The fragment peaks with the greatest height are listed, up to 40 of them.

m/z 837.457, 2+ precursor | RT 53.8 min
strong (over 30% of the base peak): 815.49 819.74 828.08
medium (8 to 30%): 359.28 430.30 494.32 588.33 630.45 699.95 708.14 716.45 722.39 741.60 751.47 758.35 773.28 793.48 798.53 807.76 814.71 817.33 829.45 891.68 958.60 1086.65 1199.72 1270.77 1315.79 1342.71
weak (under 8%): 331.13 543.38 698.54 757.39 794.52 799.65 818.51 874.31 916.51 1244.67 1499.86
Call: FQQALQEAQSLALAR (99%)
PTMs: none
Share of listed intensity explained: 51%
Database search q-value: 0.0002
From protein: Chaperone protein ClpB (clpB, A0A1E7YLA4)
Protein's organism: Acidithiobacillus caldus
Neutral mass: 1672.899 Da
Order not fixed by the main ion series: F1-Q2, L13-A14
Annotation:
359.28  y3
430.30  y4
543.38  y5
588.33  b5
630.45  y6
698.54  b6-H2O
699.95  y13(2+)
716.45  b6
828.08  precursor-H2O(2+)
829.45  y8
916.51  b8
958.60  y9
1086.65  y10
1199.72  y11
1244.67  b11
1270.77  y12
1315.79  b12
1499.86  b14

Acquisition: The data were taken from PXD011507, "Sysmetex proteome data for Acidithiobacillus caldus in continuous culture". Source organism: Acidithiobacillus caldus. Experimental condition: strain: DSM 8584; genome: GCF_000175575.2; setting: axenic continuous culture, 38 °C; medium: Mackintosh basal salt medium with 5 mM potassium tetrathionate, pH 2.0. The digestion used trypsin. Spectra from LTQ Orbitrap Elite, fragmentation method CID. Low-resolution MS/MS; allow 0.5 m/z on fragment masses.